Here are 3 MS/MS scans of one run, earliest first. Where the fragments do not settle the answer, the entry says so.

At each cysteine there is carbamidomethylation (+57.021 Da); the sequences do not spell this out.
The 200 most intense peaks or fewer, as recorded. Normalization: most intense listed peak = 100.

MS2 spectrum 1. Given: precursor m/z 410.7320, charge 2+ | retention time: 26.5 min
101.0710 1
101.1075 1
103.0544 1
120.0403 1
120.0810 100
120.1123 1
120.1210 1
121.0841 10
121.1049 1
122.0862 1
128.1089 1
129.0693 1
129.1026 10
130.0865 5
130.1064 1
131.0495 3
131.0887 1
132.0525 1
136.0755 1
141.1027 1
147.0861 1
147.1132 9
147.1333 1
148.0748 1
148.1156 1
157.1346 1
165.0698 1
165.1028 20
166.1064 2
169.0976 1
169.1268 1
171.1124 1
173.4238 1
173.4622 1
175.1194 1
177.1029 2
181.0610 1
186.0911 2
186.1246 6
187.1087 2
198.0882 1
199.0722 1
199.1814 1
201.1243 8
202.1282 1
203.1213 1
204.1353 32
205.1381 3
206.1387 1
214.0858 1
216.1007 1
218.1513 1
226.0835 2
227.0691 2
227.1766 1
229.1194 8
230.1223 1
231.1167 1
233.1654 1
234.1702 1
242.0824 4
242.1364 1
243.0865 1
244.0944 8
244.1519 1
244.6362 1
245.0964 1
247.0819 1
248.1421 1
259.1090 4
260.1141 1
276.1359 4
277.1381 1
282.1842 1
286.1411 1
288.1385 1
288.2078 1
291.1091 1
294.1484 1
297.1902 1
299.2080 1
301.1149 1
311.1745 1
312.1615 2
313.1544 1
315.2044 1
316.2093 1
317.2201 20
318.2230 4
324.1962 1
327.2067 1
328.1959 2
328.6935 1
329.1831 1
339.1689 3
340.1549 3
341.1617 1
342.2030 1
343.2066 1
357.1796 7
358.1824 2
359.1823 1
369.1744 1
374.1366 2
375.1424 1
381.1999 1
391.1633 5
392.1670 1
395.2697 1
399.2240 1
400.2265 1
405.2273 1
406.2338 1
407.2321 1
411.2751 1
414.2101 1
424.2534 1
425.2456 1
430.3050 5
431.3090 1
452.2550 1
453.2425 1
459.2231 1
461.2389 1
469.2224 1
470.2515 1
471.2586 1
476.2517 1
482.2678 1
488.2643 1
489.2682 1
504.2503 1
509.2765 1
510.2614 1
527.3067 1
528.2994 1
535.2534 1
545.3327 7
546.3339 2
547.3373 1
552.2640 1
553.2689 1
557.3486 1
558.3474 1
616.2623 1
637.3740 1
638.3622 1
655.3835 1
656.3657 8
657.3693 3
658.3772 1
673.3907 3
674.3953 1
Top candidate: FQDILGK (prob. 0.99)
Molecular formula: C38H61N9O11; Monoisotopic mass: 819.4491 Da; Cleavages seen: 6 of 6; Taxon: Fusobacterium nucleatum; Neutral mass: 819.449 Da; Order taken from the database: none
Assignments:
101.0710 imm Q
101.1075 imm K
120.0810 imm F
121.0841 imm F iso1
122.0862 imm F iso2
129.1026 y1-H2O
130.0865 y1-NH3
130.1064 y1-H2O iso1
131.0887 y1-NH3 iso1
147.1132 y1
148.1156 y1 iso1
171.1124 int(LG)
186.1246 y2-H2O
187.1087 y2-NH3
199.1814 int(IL-CO)
201.1243 int(DI-CO)
202.1282 int(DI-CO) iso1
204.1353 y2
205.1381 y2 iso1
216.1007 int(QD-CO)
227.1766 int(IL)
229.1194 int(DI)
230.1223 int(DI) iso1
244.0944 int(QD)
245.0964 int(QD) iso1
248.1421 a2
259.1090 b2-NH3
260.1141 b2-NH3 iso1
276.1359 b2
277.1381 b2 iso1
299.2080 y3-H2O
317.2201 y3
318.2230 y3 iso1
328.1959 y6-H2O++
342.2030 int(DIL)
343.2066 int(DIL) iso1
357.1796 int(QDI)
358.1824 int(QDI) iso1
359.1823 int(QDI) iso2
374.1366 b3-NH3
375.1424 b3-NH3 iso1
391.1633 b3
392.1670 b3 iso1
399.2240 int(DILG)
430.3050 y4
431.3090 y4 iso1
476.2517 a4
504.2503 b4
545.3327 y5
546.3339 y5 iso1
547.3373 y5 iso2
655.3835 y6-H2O
656.3657 y6-NH3
657.3693 y6-NH3 iso1
658.3772 y6-NH3 iso2
673.3907 y6
674.3953 y6 iso1

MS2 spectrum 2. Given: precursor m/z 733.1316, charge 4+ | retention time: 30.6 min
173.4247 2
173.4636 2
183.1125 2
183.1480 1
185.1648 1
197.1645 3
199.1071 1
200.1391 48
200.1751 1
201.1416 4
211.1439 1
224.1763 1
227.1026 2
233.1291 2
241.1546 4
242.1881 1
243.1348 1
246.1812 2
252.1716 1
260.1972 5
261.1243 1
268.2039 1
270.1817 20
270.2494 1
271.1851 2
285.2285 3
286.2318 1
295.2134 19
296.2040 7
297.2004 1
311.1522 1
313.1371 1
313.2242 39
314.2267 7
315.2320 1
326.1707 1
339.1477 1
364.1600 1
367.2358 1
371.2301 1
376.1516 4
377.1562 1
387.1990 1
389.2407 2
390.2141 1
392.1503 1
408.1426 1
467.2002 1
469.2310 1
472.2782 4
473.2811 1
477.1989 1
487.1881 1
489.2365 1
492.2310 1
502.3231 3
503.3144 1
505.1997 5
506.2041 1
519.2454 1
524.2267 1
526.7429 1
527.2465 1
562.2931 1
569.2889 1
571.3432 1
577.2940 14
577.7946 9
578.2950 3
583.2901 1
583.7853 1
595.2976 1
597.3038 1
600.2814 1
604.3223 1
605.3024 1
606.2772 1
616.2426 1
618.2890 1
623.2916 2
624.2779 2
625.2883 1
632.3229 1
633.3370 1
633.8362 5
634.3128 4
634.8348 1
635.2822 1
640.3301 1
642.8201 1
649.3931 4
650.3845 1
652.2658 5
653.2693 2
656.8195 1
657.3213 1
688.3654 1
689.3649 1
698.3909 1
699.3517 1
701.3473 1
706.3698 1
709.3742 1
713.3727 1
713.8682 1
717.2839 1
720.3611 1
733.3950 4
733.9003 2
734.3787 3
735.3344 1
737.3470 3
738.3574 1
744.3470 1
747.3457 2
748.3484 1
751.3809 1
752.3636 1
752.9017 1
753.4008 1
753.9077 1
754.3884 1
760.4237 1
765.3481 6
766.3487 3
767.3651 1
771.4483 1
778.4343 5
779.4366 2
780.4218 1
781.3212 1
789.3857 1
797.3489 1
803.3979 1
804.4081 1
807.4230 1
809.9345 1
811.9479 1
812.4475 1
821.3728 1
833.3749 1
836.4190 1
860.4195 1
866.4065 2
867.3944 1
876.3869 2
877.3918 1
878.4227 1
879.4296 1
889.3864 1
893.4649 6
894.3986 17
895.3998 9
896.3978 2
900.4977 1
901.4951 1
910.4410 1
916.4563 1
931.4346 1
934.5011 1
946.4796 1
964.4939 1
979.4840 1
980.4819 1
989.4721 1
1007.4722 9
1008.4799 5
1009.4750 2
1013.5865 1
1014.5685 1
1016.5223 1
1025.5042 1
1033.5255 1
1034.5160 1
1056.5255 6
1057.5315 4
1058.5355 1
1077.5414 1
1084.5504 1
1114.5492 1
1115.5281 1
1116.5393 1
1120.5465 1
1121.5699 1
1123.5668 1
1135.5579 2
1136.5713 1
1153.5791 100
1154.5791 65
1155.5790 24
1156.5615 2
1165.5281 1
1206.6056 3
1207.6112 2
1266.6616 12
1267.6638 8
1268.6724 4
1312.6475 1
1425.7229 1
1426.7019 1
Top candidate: SGGHQGVKADDLFIPEHQLESIVPEVK (prob. 0.45); else SGGHQGVKADDLFLPEHQLESIVPEVK (prob. 0.45)
The I/L forms fit the peaks equally well.
Neutral mass: 2928.497 Da
Assignments under the best match:
246.1812 y2
339.1477 b4
467.2002 b5
469.2310 b10++
472.2782 y4
473.2811 y4 iso1
524.2267 b6
526.7429 b11++
527.2465 b11++ iso1
571.3432 y5
583.2901 b12++
595.2976 a7
623.2916 b7
656.8195 b13++
657.3213 b13++ iso1
713.3727 b14++
713.8682 b14++ iso1
720.3611 b20+++
751.3809 b8
752.9017 y13++
753.4008 y13++ iso1
753.9077 y13++ iso2
771.4483 y7
900.4977 y8
901.4951 y8 iso1
1013.5865 y9
1114.5492 b21-H2O++
1312.6475 b13
1425.7229 b14
Probably co-isolated: AKIPYDEFLEIK/2 at m/z 733.40, with b2 200.1391, y2 260.1972, b3 313.2242, y3 389.2407, y4 502.3231, y5 649.3931, b6 688.3654, y6 778.4343, y7 893.4649, y8 1056.5255, y9 1153.5791, b10 1206.6056, y10 1266.6616

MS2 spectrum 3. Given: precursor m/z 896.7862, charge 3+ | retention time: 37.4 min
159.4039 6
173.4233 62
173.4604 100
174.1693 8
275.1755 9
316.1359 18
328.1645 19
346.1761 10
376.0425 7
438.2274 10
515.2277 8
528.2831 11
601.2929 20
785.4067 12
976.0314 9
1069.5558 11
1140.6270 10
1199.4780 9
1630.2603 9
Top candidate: ISPFTIPAM(ox)IENM(ox)AAGNIAIYYGAK (prob. 0.90)
Molecular formula: C122H190N28O36S2; Monoisotopic mass: 2687.3339 Da; Cleavages seen: 6 of 24; Taxon: Fusobacterium nucleatum; Neutral mass: 2687.337 Da; Order taken from the database: I1-A14, G16-I18, A19-I20, G23-K25
Assignments:
275.1755 y3
438.2274 y4
528.2831 b5-H2O
601.2929 y5
785.4067 y7
1069.5558 y10
1140.6270 y11

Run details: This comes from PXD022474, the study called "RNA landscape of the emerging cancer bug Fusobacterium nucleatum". Material from Fusobacterium nucleatum subsp. nucleatum ATCC 23726 was analysed. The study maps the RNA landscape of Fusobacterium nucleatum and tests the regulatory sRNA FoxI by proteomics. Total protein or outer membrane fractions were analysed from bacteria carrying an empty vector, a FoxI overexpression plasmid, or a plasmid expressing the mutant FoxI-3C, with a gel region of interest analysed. Sample details: strain: ATCC 23726. Protein digestion was performed with trypsin. Instrument used: Orbitrap Fusion. Fragmentation used: HCD.